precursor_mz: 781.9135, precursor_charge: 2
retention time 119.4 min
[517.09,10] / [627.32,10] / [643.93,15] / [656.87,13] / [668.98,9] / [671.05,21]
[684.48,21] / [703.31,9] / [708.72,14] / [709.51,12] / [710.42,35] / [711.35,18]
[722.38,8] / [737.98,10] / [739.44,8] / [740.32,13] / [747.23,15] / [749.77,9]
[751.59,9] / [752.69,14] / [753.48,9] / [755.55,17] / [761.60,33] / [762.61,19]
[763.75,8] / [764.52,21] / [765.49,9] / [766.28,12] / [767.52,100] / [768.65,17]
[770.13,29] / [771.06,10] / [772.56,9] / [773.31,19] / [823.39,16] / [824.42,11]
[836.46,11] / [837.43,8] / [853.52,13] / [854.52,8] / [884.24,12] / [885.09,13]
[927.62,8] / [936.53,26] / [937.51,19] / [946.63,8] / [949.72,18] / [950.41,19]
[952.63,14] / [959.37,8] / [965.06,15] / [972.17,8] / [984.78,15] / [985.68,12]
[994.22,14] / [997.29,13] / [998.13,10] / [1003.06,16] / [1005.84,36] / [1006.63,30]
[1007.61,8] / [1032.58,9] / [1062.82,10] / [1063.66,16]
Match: NGALDGVILGDYLSR
Reliability: 0.60
Competing matches: another sequence or form (confidence 0.40)
Interpreted peaks:
[517.09,10] none / [627.32,10] b7 / [643.93,15] none / [656.87,13] none / [668.98,9] none / [671.05,21] none
[684.48,21] none / [703.31,9] none / [708.72,14] none / [709.51,12] none / [710.42,35] y6 / [711.35,18] y6 isotope
[722.38,8] b8-H2O / [737.98,10] none / [739.44,8] none / [740.32,13] b8 / [747.23,15] none / [749.77,9] none
[751.59,9] none / [752.69,14] none / [753.48,9] none / [755.55,17] none / [761.60,33] none / [762.61,19] none
[763.75,8] none / [764.52,21] none / [765.49,9] none / [766.28,12] none / [767.52,100] none / [768.65,17] none
[770.13,29] none / [771.06,10] none / [772.56,9] none / [773.31,19] none / [823.39,16] y7 / [824.42,11] none
[836.46,11] b9-NH3 / [837.43,8] none / [853.52,13] b9 / [854.52,8] b9 isotope / [884.24,12] none / [885.09,13] none
[927.62,8] none / [936.53,26] y8 / [937.51,19] y8 isotope / [946.63,8] none / [949.72,18] none / [950.41,19] none
[952.63,14] none / [959.37,8] none / [965.06,15] none / [972.17,8] none / [984.78,15] none / [985.68,12] none
[994.22,14] none / [997.29,13] none / [998.13,10] none / [1003.06,16] none / [1005.84,36] none / [1006.63,30] none
[1007.61,8] none / [1032.58,9] none / [1062.82,10] none / [1063.66,16] none

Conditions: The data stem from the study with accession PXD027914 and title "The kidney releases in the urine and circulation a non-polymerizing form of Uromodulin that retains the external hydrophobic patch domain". Sample from Homo sapiens. Sample details: method: Orbitrap Fusion Lumos, trypsin digest, CID. The enzyme used for digestion was trypsin. Fragmented using CID. Fragment m/z values are accurate only to about 0.5.